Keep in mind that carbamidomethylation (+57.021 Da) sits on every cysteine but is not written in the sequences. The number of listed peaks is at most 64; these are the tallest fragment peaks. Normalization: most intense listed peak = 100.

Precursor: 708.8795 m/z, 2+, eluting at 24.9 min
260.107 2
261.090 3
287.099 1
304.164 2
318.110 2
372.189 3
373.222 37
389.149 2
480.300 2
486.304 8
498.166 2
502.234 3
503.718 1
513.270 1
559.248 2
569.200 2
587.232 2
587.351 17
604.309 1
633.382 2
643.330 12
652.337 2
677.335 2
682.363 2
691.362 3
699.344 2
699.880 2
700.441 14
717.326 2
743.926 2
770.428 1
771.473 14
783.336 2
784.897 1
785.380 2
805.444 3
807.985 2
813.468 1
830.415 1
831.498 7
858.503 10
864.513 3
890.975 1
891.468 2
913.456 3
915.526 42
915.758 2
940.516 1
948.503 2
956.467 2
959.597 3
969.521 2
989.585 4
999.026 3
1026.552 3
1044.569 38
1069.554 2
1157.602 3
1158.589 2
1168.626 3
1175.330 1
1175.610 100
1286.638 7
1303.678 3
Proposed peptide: IQMEGSALTIPTR, almost certain, 99%
Error: +0.1 ppm
Intensity explained: 79%
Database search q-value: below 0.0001
Species: Myxococcus xanthus
Neutral mass: 1415.744 Da
Fragment ions:
internal-QM	260.107
internal-ME	261.090
internal-MEG	318.110
y(3)	373.222
internal-QME	389.149
y(4)	486.304
b(4)	502.234
b(5)	559.248
y(5)	587.351
y(12)-H2O++	643.330
y(12)++	652.337
p-H2O++	699.880
y(6)	700.441
b(7)	717.326
y(7)	771.473
b(8)	830.415
y(8)	858.503
y(9)	915.526
y(10)-H2O	1026.552
y(10)	1044.569
y(11)-H2O	1157.602
y(11)-NH3	1158.589
y(11)	1175.610
y(12)-NH3	1286.638
y(12)	1303.678
Apparently also in the isolation window: GGDGILKEGEIVKGTVVQVTK, charge 3, m/z 709.74; its peaks: b(4) 287.099, b(6) 513.270, y(8) 831.498, b(10) 956.467, b(11) 1069.554, b(12) 1168.626

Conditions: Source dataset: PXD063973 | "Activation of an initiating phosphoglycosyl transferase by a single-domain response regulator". The sample was sourced from Myxococcus xanthus DK 1622. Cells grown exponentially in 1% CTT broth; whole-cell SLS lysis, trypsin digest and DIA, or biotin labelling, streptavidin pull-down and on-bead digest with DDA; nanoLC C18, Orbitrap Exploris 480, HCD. The protease used was trypsin. Instrument = Orbitrap Exploris 480; fragmentation = HCD.